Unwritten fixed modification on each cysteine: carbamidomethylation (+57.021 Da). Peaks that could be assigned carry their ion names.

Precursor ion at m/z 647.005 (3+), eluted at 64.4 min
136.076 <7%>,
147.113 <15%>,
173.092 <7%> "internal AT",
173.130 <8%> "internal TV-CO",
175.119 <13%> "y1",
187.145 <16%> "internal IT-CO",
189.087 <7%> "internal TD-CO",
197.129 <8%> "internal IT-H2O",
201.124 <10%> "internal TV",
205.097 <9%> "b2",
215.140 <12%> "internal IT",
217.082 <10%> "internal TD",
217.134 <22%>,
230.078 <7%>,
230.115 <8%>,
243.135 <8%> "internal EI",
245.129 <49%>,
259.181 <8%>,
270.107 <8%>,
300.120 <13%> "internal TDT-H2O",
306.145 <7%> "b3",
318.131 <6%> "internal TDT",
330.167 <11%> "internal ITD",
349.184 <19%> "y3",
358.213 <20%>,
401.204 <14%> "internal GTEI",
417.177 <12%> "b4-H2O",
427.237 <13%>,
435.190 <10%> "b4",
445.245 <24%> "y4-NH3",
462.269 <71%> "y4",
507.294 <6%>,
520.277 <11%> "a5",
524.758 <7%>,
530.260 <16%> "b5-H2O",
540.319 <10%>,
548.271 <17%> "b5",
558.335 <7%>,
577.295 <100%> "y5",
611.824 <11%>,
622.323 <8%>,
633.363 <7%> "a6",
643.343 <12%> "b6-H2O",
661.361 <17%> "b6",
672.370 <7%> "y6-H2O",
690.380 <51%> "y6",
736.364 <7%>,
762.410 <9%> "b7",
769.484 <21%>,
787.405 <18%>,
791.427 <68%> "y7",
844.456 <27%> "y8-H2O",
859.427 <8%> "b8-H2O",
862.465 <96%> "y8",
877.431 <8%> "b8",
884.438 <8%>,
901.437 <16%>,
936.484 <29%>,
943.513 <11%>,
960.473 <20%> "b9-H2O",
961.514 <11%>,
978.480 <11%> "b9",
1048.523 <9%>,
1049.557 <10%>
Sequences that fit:
1. FGTEIITDTVATLDLSSR - 99%
PTMs: none; Molecular formula: C84H139N21O31; Calculated mass: 1937.9946 Da; Backbone bonds with an ion: 15 of 17; Protein: Thioredoxin reductase (FUG_LOCUS258036, A0A4E9DI83); Position in protein: 135-152; Taxon: Gibberella zeae; Measured neutral mass: 1937.993 Da; Order taken from the database: F1-G2

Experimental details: The sample was prepared from Fusarium graminearum. Sample conditions: extract: stress granule-enriched fraction. Proteins were proteolysed with trypsin. MS/MS acquired on Q Exactive.